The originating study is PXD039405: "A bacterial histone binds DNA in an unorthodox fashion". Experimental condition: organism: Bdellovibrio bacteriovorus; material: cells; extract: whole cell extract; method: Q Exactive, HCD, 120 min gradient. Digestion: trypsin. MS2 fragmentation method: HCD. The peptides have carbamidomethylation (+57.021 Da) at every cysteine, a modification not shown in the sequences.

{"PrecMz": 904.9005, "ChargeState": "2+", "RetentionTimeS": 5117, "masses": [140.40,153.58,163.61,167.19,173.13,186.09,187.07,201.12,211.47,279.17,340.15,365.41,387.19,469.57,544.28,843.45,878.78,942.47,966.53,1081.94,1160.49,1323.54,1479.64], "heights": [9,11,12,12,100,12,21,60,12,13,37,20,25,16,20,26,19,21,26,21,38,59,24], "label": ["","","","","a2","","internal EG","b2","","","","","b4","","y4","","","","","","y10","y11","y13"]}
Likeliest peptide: SIEGVYTDNGNDYYAK [0.90]
Mods: none
Chemical formula: C79H113N19O30
Error: -2.0 ppm
Intensity explained: 56%
Backbone bonds with an ion: 6 of 15
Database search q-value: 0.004
From protein: Flagellin (fliC, P04949)
Residues: 220-235
Species: Escherichia coli
Neutral mass: 1807.786 Da